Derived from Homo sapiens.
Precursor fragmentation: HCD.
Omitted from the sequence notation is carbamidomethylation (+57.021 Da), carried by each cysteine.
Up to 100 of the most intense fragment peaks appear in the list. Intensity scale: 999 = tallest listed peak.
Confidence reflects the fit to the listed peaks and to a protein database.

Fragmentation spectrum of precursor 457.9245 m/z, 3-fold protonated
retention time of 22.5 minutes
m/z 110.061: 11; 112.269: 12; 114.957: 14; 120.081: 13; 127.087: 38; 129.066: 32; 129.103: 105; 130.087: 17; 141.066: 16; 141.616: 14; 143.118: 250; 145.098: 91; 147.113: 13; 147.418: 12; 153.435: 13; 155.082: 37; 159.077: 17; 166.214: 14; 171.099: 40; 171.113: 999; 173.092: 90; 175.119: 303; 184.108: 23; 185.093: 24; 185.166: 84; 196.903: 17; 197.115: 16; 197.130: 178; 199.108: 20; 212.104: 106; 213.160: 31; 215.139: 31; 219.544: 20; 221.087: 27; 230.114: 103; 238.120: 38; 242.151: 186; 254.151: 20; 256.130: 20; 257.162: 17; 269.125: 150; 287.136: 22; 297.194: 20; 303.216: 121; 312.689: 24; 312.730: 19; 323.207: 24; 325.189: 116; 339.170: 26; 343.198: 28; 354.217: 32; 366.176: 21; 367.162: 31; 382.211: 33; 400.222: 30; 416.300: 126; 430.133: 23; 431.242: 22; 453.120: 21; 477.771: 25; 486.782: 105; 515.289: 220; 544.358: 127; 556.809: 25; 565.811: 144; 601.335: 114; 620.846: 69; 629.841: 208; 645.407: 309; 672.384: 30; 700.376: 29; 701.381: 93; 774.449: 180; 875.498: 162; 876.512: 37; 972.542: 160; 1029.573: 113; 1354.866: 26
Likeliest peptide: LGATGPTETQIKR
ID confidence: 0.99
Lower-ranked matches: none close
Modifications: none
Chemical formula: C58H102N18O20
Mass error: -0.1 ppm
Backbone bonds with an ion: 12 of 12
From protein: Protein Z-dependent protease inhibitor (SERPINA10, Q9UK55)
Residues: 114-126
Taxon: Homo sapiens
Residues the ladder does not order: none
Peaks accounted for:
175.12,y1
303.22,y2
416.30,y3
544.36,y4
645.41,y5
323.21,y5 2+
774.45,y6
875.50,y7
972.54,y8
486.78,y8 2+
1029.57,y9
515.29,y9 2+
565.81,y10 2+
601.34,y11 2+
629.84,y12 2+
171.11,b2
242.15,b3
343.20,b4
400.22,b5
477.77,y8-H2O 2+
556.81,y10-H2O 2+
325.19,b4-H2O
382.21,b5-H2O
143.12,a2
127.09,int(GP-CO)
129.07,int(GA)
141.07,int(TG-H2O)
145.10,int(AT-CO)
155.08,int(GP)
159.08,int(TG)
173.09,int(AT)
199.11,int(PT)
212.10,int(TQ-H2O)
230.11,int(TQ)
238.12,int(TGP-H2O)
256.13,int(TGP)
287.14,int(GATG)